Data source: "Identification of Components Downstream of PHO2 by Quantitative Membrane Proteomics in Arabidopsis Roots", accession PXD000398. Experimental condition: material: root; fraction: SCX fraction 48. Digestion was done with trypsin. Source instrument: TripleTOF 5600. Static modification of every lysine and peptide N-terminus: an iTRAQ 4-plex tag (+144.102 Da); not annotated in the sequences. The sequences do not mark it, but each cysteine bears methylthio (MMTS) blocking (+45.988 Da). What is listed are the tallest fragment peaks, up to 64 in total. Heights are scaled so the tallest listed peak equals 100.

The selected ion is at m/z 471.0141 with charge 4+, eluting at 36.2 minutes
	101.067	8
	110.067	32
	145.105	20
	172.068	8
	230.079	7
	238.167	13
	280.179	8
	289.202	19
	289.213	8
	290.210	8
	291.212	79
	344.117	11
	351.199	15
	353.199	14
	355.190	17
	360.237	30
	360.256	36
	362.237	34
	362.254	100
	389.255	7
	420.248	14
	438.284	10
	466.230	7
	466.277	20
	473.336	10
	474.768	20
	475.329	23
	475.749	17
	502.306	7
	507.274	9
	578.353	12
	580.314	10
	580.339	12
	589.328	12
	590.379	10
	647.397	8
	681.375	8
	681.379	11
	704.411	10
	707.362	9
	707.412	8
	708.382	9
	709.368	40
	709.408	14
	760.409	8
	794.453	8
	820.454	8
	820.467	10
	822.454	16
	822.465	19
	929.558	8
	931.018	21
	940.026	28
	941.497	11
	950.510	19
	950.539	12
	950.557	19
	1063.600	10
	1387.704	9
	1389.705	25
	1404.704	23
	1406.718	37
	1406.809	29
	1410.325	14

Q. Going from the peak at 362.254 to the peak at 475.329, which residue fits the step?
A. A residue mass of 113.084, that of leucine or isoleucine (L/I), matches the observed gap of 113.075.

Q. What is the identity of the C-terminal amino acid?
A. Lysine, written K.

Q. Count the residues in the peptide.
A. 15 residues.

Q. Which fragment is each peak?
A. 291.212 y1 +K | 362.254 y2 +A | 475.329 y3 +I | 238.167 y3(2+) | 647.397 y5 +GD | 704.411 y6 +G | 466.277 y8(2+) +IN | 708.382 y12(2+) | 353.199 b2 +AH | 580.339 b4 +LN | 709.368 b5 +E | 355.190 b5(2+) | 822.454 b6 +I | 950.510 b7 +Q | 1063.600 b8 +I | 589.328 b9(2+) +N | 1406.718 b12 +GGD | 760.409 b13(2+) +I | 580.314 b9-18(2+) | 1389.705 b12-17 | 681.379 a5 | 230.079 int. GGD | 344.117 int. NGGD

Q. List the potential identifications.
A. AHLNEIQINGGDIAK (near certain)

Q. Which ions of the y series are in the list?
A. y1, y2, y3, y5, y6, y8 and y12.

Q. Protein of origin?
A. Large ribosomal subunit protein uL3y (ARP2, P22738), residues 179 to 193 (other genes whose proteins hold it: 4).